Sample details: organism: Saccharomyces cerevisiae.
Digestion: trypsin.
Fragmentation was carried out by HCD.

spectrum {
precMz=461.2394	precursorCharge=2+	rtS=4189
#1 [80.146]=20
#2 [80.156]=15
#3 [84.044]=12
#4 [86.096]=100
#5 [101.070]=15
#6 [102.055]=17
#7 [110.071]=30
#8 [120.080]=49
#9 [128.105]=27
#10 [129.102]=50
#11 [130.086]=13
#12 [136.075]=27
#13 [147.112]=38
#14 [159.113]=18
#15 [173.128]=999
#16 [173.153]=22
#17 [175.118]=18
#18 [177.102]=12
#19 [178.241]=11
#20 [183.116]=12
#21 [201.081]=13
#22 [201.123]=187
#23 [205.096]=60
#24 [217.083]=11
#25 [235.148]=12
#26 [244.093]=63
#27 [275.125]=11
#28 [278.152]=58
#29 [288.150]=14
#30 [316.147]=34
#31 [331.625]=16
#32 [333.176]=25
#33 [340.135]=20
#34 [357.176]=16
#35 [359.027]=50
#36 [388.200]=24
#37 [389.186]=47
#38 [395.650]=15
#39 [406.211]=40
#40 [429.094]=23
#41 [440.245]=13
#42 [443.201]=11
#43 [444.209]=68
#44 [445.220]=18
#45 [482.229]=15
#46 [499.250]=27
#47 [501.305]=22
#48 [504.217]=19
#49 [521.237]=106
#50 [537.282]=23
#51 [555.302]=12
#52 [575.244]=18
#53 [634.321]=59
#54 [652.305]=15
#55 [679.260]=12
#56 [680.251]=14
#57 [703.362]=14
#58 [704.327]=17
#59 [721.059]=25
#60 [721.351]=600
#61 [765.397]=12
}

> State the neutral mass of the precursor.
Multiplying (m/z − 1.00728) by 2 gives a neutral mass of 920.464 Da.

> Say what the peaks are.
y1 +K 147.112
y2 +M 278.152
y3 +Q 406.211
y4 +D 521.237
y5 +L 634.321
y6 +S 721.351
b2 +SI 201.123
y1-H2O 129.102
y1-NH3 130.086
y3-H2O 388.200
y3-NH3 389.186
y6-NH3 704.327
a2 173.128
int(DQ) 244.093
int(SLD) 316.147
int(LDQ) 357.176
int(SLDQ) 444.209
Q-NH3 immonium 84.044
L/I immonium 86.096
Q immonium 101.070

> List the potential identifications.
SISLDQMK (99%)

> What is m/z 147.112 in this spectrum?
The m/z 147.112 peak is y1, meaning the last residue (K), charge 1+.

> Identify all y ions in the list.
y1, y2, y3, y4, y5 and y6.

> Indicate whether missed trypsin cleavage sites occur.
No site was missed.

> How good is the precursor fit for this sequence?
Calculation gives m/z 461.2391, hence an error of +0.6 ppm.